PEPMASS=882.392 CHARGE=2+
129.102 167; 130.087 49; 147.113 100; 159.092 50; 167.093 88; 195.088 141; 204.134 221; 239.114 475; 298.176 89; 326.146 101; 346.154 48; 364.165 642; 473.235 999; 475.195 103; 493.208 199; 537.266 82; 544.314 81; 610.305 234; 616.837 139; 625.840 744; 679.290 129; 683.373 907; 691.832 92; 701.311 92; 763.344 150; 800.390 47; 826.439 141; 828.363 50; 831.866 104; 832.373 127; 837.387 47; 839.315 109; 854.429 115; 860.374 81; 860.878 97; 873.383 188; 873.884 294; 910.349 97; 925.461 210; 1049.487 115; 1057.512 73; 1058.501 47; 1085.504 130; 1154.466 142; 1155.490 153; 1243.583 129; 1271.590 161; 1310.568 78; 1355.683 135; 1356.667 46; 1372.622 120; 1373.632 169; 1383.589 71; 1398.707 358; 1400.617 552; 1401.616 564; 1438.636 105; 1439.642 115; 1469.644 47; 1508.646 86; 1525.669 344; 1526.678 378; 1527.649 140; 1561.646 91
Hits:
- THSGARPFAC(+57.02)WEC(+57.02)GK	99%
Chemical formula: C75H110N24O22S2; Share of listed intensity explained: 56%; Bonds covered: 12 of 14; Protein: Zinc finger protein 444 (ZNF444, Q8N0Y2); Taxon: Homo sapiens; Measured neutral mass: 1762.769 Da
Ions assigned:
y3 364.165
b12 M+1 1401.616
b12 1400.617
b2 239.114
y13 M+1 1526.678
y13 1525.669
prec-NH3 2+ 873.884
b6 610.305
y2 204.134
b9 925.461
y4 493.208
prec-H2O 2+ 873.383
a12 M+1 1373.632
y1-H2O 129.102
y13 2+ 763.344
y9 1154.466
b10 1085.504
y5 679.290
y14 2+ M+1 832.373
a12 1372.622
y12 M+1 1439.642
b8 854.429
y6 839.315
y12 1438.636
y14 2+ 831.866
y4-H2O 475.195
b3 326.146
y1 147.113
y7 910.349
y13-NH3 1508.646
y10 1310.568
b12-NH3 1383.589
immonium W 159.092
y1-NH3 130.087
y3-H2O 346.154

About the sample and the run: In terms of species, the sample is from Homo sapiens. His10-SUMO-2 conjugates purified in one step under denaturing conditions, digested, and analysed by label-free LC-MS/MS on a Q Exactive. Experimental condition: strain: U2OS; treatment: untreated; time: 0 h; extract: His10-SUMO-2 conjugate purification (denaturing). Proteolysis was carried out with trypsin. Fragmentation technique: HCD.